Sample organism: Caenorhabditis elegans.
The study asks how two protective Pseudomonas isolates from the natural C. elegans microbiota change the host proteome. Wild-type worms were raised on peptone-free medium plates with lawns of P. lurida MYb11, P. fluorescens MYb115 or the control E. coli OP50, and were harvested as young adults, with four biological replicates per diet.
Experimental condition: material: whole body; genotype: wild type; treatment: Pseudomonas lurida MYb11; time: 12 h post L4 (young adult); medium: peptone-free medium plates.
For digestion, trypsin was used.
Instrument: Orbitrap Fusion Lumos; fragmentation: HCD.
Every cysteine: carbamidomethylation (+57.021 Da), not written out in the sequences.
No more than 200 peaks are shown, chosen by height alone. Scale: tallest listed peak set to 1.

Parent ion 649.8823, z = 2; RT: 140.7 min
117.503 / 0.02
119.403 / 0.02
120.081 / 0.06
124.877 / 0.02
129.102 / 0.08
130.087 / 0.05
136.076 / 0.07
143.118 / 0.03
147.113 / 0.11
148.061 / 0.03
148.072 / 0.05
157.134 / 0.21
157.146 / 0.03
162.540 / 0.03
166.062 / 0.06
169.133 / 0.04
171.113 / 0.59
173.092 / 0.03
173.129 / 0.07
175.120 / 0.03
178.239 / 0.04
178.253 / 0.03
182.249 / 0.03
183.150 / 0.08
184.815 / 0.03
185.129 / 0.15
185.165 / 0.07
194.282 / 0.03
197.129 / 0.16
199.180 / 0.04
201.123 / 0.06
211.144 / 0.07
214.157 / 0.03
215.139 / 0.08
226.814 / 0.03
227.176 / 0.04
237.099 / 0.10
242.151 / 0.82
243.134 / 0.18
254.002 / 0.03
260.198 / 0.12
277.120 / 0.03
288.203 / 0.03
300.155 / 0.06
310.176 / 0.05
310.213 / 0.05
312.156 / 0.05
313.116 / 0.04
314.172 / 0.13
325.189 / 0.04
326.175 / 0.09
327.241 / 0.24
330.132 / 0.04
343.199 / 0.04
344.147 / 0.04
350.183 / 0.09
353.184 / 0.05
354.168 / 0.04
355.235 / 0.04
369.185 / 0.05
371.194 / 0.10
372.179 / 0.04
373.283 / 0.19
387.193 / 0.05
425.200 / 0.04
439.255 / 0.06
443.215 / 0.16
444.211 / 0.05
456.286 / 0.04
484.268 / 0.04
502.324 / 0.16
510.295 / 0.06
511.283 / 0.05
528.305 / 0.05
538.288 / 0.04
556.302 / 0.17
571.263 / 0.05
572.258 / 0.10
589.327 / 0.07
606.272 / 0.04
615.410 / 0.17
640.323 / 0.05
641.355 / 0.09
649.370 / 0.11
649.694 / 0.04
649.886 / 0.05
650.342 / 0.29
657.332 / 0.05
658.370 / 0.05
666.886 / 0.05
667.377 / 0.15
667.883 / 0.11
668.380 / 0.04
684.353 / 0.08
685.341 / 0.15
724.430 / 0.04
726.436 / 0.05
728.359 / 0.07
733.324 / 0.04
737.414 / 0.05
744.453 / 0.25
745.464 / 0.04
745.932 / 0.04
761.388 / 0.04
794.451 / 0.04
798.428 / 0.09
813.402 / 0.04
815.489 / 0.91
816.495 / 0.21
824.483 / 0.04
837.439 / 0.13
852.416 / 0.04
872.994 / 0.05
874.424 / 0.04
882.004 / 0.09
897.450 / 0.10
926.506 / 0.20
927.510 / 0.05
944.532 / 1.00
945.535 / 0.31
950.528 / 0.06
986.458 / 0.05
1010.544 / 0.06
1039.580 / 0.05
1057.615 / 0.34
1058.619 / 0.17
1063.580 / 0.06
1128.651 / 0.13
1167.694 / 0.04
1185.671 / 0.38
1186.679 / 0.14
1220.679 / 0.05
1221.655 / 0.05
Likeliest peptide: LGALEAEIELLK (confidence 0.99)
Matched intensity: 58%; Cleavages seen: 11 of 11; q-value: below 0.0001; Source protein: Intermediate filament protein ifa-4 (ifa-4, P90900); Protein's organism: Caenorhabditis elegans; Neutral mass: 1297.750 Da; Stretches of unproven order: none
Fragment ions: y(1) 147.113 | y(2) 260.198 | y(3) 373.283 | y(4) 502.324 | y(5) 615.410 | y(6) 744.453 | y(7) 815.489 | y(8) 944.532 | y(9) 1057.615 | y(10) 1128.651 | y(11) 1185.671 | b(2) 171.113 | b(3) 242.151 | b(4) 355.235 | b(7) 684.353 | y(1)-18 129.102 | y(1)-17 130.087 | y(6)-18 726.436 | a(2) 143.118 | a(3) 214.157 | a(4) 327.241 | parent(2+) 649.886 | int AL-28 157.134 | int AL 185.129 | int LL-28 199.180 | int LE-28 215.139 | int LL 227.176 | int LE 243.134 | int ALE 314.172 | int EAE 330.132 | int EIE-18 354.168 | int GALE 371.194 | int EIE 372.179 | int LEAE 443.215 | y(7) 13C 816.495 | y(8) 13C 945.535 | y(9) 13C 1058.619 | y(11) 13C 1186.679